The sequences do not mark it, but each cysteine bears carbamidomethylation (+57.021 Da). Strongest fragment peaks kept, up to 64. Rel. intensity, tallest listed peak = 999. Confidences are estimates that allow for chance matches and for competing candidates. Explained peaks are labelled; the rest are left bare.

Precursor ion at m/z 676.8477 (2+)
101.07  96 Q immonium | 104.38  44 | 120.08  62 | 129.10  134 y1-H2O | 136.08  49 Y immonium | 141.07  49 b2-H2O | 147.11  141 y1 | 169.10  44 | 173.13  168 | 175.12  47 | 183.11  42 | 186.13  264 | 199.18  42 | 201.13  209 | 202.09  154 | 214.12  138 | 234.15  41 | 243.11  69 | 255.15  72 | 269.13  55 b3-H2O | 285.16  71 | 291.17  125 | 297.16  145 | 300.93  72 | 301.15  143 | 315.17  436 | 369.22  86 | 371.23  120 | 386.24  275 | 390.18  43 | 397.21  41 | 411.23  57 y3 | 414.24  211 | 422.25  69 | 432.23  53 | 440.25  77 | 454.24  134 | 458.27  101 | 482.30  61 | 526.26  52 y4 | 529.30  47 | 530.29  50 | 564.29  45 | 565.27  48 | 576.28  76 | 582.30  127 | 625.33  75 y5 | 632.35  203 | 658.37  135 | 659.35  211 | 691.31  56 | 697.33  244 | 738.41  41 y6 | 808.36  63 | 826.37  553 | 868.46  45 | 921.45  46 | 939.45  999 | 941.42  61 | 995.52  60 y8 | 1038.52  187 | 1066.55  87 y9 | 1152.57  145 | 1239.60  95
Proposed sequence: GTQAEQIVDTYK
Probability: 90%
Could also be: none in contention
Modifications: none | Formula: C58H93N15O22 | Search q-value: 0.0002 | Precursor neutral mass: 1351.681 Da

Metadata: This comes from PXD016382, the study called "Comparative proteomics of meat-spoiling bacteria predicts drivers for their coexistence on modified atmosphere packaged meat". Recorded for this sample: material: bacterial cells; medium: meat simulation medium; time: exponential growth phase. The proteins underwent trypsin digestion. The peptide ions were fragmented by HCD; the mass spectrometer was Q Exactive HF-X.